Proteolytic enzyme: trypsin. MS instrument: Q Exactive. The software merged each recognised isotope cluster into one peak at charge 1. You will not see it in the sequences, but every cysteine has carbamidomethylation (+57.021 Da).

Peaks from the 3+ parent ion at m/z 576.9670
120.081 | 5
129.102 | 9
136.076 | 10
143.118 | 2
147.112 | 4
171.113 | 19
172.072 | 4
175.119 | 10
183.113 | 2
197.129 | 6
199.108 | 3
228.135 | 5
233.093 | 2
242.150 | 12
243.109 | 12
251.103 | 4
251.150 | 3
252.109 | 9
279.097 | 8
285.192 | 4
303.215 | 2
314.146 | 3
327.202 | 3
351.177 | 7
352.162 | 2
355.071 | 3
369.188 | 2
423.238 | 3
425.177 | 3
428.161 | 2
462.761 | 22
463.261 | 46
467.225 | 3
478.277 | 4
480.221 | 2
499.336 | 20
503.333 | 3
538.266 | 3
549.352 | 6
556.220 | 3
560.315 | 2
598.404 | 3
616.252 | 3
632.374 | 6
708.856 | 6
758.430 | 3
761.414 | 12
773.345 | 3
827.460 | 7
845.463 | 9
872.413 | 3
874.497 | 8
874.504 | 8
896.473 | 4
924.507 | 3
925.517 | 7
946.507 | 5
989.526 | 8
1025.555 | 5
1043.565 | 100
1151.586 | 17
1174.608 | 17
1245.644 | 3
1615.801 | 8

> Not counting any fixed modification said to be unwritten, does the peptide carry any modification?
No reportable modification.

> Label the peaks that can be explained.
1043.565 [y9], 499.336 [y4], 171.113 [b2], 1174.608 [y10], 243.109 [int. AGN], 242.150 [b3], 175.119 [y1], 845.463 [y7], 1615.801 [y16], 827.460 [y7-18], 708.856 [y13^2], 197.129 [int. VP], 1025.555 [y9-18], 946.507 [y8], 172.072 [int. GN], 1245.644 [y11], 467.225 [b6-17], 758.430 [y6], 423.238 [y7^2], 598.404 [y5], 199.108 [int. PT], 538.266 [b7-17], 314.146 [int. AAGN], 303.215 [y2], 143.118 [a2]

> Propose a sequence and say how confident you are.
LGAAGNAMPTSCVPVKR (99%)

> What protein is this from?
Cadherin domain-containing protein (NEMVEDRAFT_v1g207195, A7S5P0), residues 2192 to 2208; number of other genes with the same peptide: 2.